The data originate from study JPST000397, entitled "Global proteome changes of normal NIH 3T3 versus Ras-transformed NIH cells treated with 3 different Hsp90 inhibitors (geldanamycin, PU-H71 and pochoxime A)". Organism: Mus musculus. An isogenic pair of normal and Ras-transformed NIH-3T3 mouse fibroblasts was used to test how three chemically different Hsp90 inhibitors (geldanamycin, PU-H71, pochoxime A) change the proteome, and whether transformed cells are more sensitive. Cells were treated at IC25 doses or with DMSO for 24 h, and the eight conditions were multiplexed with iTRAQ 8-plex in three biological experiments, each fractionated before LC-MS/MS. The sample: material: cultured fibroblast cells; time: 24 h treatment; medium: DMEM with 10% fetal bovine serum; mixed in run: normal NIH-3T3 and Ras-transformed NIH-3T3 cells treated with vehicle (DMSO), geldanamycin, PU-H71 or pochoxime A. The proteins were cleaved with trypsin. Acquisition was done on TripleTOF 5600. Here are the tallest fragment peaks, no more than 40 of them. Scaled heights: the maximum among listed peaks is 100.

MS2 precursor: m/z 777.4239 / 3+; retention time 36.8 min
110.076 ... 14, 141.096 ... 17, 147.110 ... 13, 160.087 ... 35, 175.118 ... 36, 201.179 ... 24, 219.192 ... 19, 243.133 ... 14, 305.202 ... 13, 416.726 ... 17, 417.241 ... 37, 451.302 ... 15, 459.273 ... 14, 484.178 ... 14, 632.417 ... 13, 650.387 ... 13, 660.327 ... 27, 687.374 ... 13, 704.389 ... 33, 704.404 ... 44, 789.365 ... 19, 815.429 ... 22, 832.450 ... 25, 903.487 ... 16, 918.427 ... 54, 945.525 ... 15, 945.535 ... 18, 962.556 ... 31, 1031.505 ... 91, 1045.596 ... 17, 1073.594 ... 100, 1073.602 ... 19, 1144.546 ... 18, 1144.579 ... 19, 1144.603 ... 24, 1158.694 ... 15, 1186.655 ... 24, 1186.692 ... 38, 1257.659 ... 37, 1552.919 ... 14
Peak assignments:
ion	m/z
y1	175.118
y3	417.241
y5	660.327
y6	789.365
y7	918.427
y8	1031.505
y9	1144.579
y10	1257.659
b3	704.404
b4	832.450
b4^2	416.726
b5	945.535
b6	1073.602
b7	1186.692
b8^2	650.387
b3-NH3	687.374
b4-NH3	815.429
a6	1045.596
internal IE	243.133
Rank 1: [+304.2054]-RQDQLQLLIEEQDLER
Confidence: confident
Modified residues: an iTRAQ 8-plex tag on the N-terminus
Molecular formula: C92[13C]7H168N29[15N]O34
Theoretical neutral mass: 2329.2544 Da
Precursor mass error: -2.0 ppm
Share of listed intensity explained: 54%
Bonds covered: 11 of 15
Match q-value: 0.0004
Source protein: EH domain-binding protein 1-like protein 1 (Ehbp1l1, Q99MS7)